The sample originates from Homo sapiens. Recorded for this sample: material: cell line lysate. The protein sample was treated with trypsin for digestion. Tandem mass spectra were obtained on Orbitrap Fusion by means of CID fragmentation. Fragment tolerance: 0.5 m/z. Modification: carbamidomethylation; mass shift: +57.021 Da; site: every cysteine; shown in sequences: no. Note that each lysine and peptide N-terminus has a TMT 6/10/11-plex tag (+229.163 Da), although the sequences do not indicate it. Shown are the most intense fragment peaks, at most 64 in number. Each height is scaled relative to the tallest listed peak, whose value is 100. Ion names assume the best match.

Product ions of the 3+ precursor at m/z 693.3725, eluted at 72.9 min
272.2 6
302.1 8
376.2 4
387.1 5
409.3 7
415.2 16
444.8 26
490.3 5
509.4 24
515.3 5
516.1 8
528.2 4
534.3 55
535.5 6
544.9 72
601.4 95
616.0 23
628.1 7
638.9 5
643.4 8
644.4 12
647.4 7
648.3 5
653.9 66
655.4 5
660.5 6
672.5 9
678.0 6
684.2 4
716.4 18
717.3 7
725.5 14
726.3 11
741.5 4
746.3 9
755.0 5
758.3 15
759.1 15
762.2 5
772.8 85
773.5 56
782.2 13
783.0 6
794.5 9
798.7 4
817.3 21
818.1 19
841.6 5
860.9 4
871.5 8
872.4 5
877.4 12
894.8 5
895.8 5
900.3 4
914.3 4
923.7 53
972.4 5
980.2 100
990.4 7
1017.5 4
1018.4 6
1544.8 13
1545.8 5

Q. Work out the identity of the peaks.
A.
534.3 y5
647.4 y6 +I
762.2 y7 +D
877.4 y8 +D
990.4 y9 +I
746.3 b4
444.8 b6²⁺ +AA
1017.5 b7 +E
509.4 b7²⁺
544.9 b8²⁺ +A
601.4 b9²⁺ +I
716.4 b11²⁺ +DD
1544.8 b12 +I
772.8 b12²⁺
923.7 b15²⁺ +PFG
980.2 b16²⁺ +I
272.2 y3-H2O
871.5 b6-NH3
872.4 b6-NH3+i
1545.8 b12+i

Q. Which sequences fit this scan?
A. QFLQAAEAIDDIPFGIT - confident

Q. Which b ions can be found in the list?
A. b4, b6, b7, b8, b9, b11, b12, b15 and b16.

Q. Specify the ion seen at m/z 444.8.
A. m/z 444.8 is due to b6²⁺, that is, the first 6 residues (QFLQAA), charge 2+.

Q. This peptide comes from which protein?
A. Protein disulfide-isomerase (P4HB, P07237), residues 171 to 187.

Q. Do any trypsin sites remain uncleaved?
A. No site was missed.